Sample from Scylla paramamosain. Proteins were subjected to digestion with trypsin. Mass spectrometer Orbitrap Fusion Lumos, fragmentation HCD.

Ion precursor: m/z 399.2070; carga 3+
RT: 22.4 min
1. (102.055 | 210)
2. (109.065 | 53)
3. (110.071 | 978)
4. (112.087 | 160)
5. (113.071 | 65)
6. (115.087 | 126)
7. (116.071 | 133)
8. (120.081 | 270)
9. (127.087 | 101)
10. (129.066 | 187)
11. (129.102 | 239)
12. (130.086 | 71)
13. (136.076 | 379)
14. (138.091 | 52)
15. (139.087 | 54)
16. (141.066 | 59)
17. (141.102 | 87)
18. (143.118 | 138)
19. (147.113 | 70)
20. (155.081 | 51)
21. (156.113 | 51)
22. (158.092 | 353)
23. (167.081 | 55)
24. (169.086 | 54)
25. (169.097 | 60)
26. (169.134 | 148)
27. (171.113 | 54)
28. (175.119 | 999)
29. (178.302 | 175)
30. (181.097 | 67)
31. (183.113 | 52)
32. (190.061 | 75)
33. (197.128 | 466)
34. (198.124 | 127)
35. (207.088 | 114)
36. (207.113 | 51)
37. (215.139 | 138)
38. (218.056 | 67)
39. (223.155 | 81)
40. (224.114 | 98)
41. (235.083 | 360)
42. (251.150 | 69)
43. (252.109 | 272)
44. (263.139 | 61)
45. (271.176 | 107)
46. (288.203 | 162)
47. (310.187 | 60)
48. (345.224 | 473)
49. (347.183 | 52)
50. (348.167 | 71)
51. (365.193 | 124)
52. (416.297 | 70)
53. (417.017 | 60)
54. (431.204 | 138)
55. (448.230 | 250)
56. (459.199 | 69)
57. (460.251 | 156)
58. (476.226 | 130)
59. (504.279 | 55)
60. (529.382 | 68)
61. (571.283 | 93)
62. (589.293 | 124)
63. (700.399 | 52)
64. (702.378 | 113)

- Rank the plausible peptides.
  EINHLEDGLR, 99%

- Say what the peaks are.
  102.055  a1
110.071  imm. H
112.087  imm. R-NH3
143.118  internal GL-CO
158.092  y1-NH3
171.113  internal GL
175.119  y1
215.139  a2
223.155  internal HL-CO
224.114  internal NH-CO
251.150  internal HL
252.109  internal NH
271.176  y2-NH3
288.203  y2
345.224  y3
365.193  internal INH
460.251  y4
476.226  b4-H2O
571.283  y5-H2O
589.293  y5
702.378  y6

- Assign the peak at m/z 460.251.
  At m/z 460.251 the ion is y4, which denotes the last 4 residues (DGLR), charge 1+.

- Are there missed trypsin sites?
  None present.

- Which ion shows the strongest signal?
  The peak at m/z 175.119 is y1: the last residue (R), charge 1+.

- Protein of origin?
  Microtubule-actin cross-linking factor 1 (O3P69_011965, A0AAW0SK90), residues 333 to 342.